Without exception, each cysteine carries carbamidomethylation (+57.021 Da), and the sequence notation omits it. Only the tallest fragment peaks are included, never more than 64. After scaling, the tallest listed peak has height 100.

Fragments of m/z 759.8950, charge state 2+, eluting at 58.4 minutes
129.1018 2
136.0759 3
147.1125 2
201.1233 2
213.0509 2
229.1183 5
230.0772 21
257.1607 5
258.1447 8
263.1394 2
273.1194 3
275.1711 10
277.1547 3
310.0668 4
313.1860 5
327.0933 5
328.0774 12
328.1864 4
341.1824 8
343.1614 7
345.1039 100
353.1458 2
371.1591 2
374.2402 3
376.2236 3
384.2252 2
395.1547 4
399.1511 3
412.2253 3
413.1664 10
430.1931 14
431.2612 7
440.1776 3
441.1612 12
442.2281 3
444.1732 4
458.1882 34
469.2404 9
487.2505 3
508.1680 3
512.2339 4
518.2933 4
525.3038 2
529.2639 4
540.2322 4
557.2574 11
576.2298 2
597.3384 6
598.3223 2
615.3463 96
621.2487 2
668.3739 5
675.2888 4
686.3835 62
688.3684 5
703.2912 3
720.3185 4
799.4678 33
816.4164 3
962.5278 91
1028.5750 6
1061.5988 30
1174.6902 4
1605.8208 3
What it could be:
* DNDLVYLAPSGVQK [99%]
Elemental formula: C67H107N17O23
Calculated mass: 1517.7726 Da
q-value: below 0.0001
Taxon: Sordaria macrospora
Neutral mass: 1517.775 Da
Order not fixed by the main ion series: D1-N2
Ion assignments:
147.11: y1
275.17: y2
374.24: y3
431.26: y4
518.29: y5
615.35: y6
686.38: y7
799.47: y8
962.53: y9
1061.60: y10
1174.69: y11
230.08: b2
345.10: b3
458.19: b4
557.26: b5
720.32: b6
129.10: y1-H2O
257.16: y2-H2O
258.14: y2-NH3
597.34: y6-H2O
598.32: y6-NH3
668.37: y7-H2O
213.05: b2-NH3
327.09: b3-H2O
328.08: b3-NH3
440.18: b4-H2O
441.16: b4-NH3
540.23: b5-NH3
703.29: b6-NH3
430.19: a4
529.26: a5
201.12: internal DL-CO
229.12: internal DL
263.14: internal VY
277.15: internal YL
328.19: internal DLV
341.18: internal PSGV
343.16: internal NDL
376.22: internal LVY
442.23: internal NDLV
469.24: internal PSGVQ
136.08: imm. Y

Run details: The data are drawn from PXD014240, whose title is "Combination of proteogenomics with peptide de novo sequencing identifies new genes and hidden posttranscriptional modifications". Species sampled: Sordaria macrospora. Experimental condition: strain: R19027 (wild type); genotype: wild type; genome: PRJNA391581; material: mycelium; time: 7 days; medium: BMM liquid medium; method: trypsin digestion, pH 8. Peptides were generated by digestion with trypsin.